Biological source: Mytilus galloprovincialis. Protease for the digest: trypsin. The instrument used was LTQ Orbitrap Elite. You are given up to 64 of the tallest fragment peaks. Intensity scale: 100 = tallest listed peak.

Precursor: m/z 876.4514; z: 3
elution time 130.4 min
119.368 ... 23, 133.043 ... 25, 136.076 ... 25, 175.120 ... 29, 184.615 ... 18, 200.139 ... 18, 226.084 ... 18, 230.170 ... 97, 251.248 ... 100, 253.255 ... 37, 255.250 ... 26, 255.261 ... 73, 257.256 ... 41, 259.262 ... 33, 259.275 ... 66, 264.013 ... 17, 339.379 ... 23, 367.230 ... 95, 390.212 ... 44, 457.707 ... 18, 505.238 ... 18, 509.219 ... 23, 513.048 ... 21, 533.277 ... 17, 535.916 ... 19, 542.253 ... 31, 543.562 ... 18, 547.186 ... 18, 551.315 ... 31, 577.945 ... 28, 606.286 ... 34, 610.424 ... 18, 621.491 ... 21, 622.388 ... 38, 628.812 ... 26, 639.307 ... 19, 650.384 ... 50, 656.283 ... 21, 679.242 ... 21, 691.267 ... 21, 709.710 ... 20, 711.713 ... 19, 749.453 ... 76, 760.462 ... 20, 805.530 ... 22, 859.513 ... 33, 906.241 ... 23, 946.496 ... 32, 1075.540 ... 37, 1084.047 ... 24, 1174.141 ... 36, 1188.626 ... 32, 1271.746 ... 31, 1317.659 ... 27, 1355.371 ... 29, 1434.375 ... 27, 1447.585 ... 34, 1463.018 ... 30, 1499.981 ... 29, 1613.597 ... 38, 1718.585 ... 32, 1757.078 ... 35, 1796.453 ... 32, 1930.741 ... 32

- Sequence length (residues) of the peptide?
  It has 21 residues.

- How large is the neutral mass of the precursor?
  The calculation (m/z − 1.00728) × 3 returns 2626.332 Da.

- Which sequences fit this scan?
  [TMT6plex]-HPSVVSSC[Carbamidomethyl]NLELENLITDTNR (99%)

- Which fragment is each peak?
  175.120 [y1], 390.212 [y3], 505.238 [y4], 606.286 [y5], 946.496 [y8], 1075.540 [y9], 1188.626 [y10], 1317.659 [y11], 367.230 [b1], 551.315 [b3], 650.384 [b4], 749.453 [b5], 533.277 [b8-H2O++], 622.388 [a4], 133.043 [imm(C(cam))], 230.170 [tag ion]